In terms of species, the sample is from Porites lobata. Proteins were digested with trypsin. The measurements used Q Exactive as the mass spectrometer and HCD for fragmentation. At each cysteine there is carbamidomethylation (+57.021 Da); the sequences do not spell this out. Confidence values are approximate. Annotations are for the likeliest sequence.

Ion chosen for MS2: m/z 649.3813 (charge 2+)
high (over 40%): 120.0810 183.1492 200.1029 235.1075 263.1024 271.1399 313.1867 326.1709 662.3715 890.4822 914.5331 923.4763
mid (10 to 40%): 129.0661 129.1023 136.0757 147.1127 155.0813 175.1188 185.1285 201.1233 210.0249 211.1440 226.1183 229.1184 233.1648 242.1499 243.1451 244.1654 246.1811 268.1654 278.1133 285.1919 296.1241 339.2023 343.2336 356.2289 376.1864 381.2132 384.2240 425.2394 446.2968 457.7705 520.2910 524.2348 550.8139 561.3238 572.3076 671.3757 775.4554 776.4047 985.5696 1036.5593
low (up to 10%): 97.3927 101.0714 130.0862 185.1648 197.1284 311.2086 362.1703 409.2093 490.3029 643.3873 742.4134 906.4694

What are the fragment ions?
147.1127 y1 +K | 244.1654 y2 +P | 343.2336 y3 +V | 490.3029 y4 +F | 914.5331 y8 | 457.7705 y8++ | 985.5696 y9 +A | 129.0661 b2 +AG | 200.1029 b3 +A | 313.1867 b4 +L | 384.2240 b5 +A | 129.1023 y1-H2O | 130.0862 y1-NH3 | 101.0714 a2 | 285.1919 a4 | 356.2289 a5 | 242.1499 internal GAL | 326.1709 internal PID | 362.1703 internal DVF | 425.2394 internal PIDV | 572.3076 internal PIDVF | 671.3757 internal PIDVFV | 120.0810 F immonium

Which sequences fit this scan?
- AGALAPIDVFVPK [99%]
Further peaks fit a co-eluting peptide: DFIFQQTMLR [z=2] - 175.1188 y1 | 263.1024 b2 | 376.1864 b3 | 520.2910 y4 | 776.4047 y6 | 923.4763 y7 | 1036.5593 y8